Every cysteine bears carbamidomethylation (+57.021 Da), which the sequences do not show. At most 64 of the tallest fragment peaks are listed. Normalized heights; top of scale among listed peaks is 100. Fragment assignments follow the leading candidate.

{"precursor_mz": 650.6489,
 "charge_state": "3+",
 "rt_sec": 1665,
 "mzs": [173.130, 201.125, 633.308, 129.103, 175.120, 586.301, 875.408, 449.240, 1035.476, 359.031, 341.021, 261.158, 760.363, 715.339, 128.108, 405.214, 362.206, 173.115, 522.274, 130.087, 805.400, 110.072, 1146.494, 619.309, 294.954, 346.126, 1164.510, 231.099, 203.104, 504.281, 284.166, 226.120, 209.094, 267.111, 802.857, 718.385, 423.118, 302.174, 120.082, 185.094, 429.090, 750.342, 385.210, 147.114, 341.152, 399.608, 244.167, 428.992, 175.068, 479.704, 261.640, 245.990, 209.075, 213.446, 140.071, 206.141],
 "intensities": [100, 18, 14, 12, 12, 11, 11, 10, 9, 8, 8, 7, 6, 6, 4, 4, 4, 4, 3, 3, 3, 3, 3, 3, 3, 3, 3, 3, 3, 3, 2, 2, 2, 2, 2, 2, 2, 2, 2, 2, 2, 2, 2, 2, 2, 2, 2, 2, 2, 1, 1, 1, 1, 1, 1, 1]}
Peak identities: imm H = 110.072; imm F = 120.082; y1-H2O = 129.103; y1-NH3 = 130.087; y1 = 147.114; a2 = 173.130; b2 = 201.125; internal TE-CO = 203.104; internal TE = 231.099; y2 = 261.158; internal EH = 267.111; b3-H2O = 284.166; b3 = 302.174; internal TED = 346.126; y3 = 362.206; y4 = 449.240; y5 = 586.301; y6 = 715.339; y12 2+ = 760.363; y14 2+ = 875.408
Best hit: SLTEDFEREKEHSTNK
Conf.: confident
Also possible: -
Formula: C81H128N24O32
Theoretical neutral mass: 1948.9126 Da
Matched intensity: 64%
Cleavages seen: 9 of 15
Protein match: Serine-rich coiled-coil domain-containing protein 1 (CCSER1, Q9C0I3)
Measured neutral mass: 1948.925 Da
Residues whose order the peaks leave open: S1-L2, D5-K10

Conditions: The sample was taken from Homo sapiens. Digestion was done with trypsin. Which fragmentation method? HCD.